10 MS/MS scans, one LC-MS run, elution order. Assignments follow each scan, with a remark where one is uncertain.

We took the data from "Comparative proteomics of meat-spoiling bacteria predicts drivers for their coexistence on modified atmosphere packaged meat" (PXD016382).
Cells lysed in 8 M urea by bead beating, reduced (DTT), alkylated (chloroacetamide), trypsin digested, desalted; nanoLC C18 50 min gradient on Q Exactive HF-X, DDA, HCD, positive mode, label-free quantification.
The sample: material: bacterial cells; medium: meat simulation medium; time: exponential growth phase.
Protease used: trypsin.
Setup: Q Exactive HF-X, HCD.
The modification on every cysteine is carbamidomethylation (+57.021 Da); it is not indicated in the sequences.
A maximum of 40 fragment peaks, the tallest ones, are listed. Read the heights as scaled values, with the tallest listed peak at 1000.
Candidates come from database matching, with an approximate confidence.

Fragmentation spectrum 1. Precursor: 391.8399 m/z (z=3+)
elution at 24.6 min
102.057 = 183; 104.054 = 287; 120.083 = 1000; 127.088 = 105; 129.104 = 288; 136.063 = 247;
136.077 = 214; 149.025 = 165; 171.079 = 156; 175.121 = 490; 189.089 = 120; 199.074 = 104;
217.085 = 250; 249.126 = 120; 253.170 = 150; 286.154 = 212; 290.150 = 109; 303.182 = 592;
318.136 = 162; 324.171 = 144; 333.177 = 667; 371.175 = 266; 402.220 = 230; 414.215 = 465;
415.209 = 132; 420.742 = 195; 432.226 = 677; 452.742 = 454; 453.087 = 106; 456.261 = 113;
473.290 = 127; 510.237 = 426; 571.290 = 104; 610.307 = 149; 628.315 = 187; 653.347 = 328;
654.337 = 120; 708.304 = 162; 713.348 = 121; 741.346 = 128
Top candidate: no reliable match
Observed mass: 1172.498 Da

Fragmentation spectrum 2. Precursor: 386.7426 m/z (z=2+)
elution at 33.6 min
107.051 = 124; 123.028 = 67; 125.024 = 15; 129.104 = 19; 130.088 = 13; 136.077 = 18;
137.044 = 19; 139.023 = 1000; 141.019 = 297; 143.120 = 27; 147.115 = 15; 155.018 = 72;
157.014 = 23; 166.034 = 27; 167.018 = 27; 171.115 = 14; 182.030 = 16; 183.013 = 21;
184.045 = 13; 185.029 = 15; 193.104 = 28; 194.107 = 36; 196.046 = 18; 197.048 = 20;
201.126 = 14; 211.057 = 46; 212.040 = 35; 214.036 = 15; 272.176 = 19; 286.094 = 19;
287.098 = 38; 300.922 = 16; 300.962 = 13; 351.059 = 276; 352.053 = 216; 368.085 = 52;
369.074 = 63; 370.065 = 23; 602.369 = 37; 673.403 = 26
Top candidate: VAERVAK
Match probability: 0.30
Alternative assignments: none
Observed mass: 771.471 Da
Assignments: [(129.104, "y(1)-H2O"), (130.088, "y(1)-NH3"), (143.120, "a(2)"), (147.115, "y(1)"), (171.115, "b(2)"), (201.126, "y(2)-NH3"), (602.369, "y(5)"), (673.403, "y(6)")]

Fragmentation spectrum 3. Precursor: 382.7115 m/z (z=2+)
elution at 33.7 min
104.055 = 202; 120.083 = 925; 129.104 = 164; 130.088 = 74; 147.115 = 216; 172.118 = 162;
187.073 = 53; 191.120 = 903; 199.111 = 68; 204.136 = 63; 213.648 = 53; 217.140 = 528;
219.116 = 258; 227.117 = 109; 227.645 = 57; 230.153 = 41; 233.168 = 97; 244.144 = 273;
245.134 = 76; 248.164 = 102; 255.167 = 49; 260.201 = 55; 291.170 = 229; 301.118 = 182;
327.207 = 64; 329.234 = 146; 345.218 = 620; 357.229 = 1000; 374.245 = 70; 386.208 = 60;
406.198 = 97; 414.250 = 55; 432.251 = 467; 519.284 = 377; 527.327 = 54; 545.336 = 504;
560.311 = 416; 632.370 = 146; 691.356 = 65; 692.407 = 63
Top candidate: not identified
Observed mass: 763.408 Da

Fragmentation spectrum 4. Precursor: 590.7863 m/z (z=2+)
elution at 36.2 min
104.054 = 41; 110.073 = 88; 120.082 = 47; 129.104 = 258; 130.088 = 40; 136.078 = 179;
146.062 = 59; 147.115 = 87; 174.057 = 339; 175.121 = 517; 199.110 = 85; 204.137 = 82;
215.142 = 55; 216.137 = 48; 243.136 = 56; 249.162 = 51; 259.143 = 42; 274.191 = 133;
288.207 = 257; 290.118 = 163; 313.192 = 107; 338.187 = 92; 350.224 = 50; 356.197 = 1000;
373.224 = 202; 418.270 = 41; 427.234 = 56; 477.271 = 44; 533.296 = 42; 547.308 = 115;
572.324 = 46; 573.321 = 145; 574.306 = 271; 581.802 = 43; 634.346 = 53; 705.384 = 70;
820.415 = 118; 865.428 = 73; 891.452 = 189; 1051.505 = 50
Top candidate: unknown
Observed mass: 1179.558 Da

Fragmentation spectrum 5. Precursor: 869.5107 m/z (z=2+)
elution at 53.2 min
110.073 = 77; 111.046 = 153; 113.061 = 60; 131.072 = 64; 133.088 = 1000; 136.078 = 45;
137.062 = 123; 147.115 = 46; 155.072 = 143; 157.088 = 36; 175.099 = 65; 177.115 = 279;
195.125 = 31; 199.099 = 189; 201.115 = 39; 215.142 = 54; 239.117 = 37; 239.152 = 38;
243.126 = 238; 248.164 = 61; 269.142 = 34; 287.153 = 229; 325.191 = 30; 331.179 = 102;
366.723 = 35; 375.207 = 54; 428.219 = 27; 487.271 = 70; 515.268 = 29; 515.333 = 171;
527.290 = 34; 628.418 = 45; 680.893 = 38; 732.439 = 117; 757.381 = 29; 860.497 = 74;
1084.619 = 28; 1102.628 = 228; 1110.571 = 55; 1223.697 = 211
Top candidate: LYSVQDLYKLNLIR
Match probability: 0.40
Alternative assignments: none
Observed mass: 1737.007 Da
Assignments: [(136.078, "immonium Y"), (515.333, "y(4)"), (628.418, "y(5)"), (860.497, "precursor-H2O²⁺"), (1110.571, "b(9)")]

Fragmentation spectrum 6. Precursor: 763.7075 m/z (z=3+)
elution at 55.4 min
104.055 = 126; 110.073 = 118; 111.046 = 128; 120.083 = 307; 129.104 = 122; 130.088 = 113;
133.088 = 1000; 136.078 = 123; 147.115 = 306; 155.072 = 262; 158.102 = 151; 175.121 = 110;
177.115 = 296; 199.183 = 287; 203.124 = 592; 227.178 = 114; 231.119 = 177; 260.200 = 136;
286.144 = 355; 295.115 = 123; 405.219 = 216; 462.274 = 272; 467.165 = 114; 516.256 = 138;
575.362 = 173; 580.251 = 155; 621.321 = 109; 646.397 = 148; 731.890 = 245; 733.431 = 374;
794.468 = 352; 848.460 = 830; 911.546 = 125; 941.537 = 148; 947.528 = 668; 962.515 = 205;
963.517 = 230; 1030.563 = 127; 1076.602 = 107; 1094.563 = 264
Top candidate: none found
Observed mass: 2288.101 Da

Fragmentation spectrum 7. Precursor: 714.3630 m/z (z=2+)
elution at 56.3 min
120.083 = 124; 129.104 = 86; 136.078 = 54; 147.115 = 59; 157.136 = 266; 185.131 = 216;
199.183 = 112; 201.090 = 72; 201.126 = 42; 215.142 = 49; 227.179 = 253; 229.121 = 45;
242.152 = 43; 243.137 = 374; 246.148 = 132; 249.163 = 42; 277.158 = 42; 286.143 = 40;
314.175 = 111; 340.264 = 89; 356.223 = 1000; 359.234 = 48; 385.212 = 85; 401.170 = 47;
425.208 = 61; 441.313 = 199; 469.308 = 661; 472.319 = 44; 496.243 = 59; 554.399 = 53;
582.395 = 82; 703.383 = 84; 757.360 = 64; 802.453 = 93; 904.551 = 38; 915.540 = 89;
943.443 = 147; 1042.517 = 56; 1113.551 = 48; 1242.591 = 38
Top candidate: ALEAVWDFAYDK
Match probability: 0.70
Alternative assignments: none
Observed mass: 1426.711 Da
Assignments: [(120.083, "immonium F"), (129.104, "y(1)-H2O"), (136.078, "immonium Y"), (147.115, "y(1)"), (157.136, "a(2)"), (185.131, "b(2)"), (314.175, "b(3)"), (385.212, "b(4)"), (425.208, "y(3)"), (496.243, "y(4)")]
Probable second peptide in the scan: GDLDILVATDVAAR [z=2] - b(3) 286.143, b(4) 401.170, y(7) 703.383, y(8) 802.453, y(9) 915.540

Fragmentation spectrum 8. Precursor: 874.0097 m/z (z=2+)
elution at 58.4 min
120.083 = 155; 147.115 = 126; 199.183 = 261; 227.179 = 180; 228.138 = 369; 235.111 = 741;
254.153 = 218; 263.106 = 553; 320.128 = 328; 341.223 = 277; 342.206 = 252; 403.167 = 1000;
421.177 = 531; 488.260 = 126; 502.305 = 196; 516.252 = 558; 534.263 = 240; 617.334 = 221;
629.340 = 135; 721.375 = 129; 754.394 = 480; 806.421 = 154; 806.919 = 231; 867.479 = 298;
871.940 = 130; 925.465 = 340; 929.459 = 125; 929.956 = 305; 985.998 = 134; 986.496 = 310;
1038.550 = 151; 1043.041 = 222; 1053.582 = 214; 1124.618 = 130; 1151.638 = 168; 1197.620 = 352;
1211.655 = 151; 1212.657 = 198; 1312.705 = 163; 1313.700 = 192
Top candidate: not identified
Observed mass: 1746.005 Da

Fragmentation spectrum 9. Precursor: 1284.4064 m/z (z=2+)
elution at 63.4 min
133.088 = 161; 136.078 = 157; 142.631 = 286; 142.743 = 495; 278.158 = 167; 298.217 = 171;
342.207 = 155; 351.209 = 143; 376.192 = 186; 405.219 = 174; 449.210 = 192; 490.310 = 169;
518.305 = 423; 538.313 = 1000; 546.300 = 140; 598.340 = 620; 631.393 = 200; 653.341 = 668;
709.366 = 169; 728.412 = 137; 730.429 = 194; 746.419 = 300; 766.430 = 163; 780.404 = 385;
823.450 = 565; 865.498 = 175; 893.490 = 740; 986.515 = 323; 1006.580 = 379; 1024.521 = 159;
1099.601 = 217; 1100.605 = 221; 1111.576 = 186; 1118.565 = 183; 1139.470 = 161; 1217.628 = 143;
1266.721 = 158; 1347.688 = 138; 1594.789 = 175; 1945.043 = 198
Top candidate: unknown
Observed mass: 2566.798 Da

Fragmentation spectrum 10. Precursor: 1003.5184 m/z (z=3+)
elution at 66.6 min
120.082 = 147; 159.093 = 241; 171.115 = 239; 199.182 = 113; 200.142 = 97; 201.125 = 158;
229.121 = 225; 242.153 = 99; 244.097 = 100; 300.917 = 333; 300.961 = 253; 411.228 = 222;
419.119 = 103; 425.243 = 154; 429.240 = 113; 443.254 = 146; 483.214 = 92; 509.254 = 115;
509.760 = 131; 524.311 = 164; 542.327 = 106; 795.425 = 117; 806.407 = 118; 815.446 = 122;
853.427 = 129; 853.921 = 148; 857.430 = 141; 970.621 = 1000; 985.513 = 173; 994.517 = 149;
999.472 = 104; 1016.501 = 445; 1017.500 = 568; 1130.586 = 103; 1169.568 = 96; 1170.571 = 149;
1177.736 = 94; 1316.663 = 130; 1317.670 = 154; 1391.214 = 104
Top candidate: not identified
Observed mass: 3007.533 Da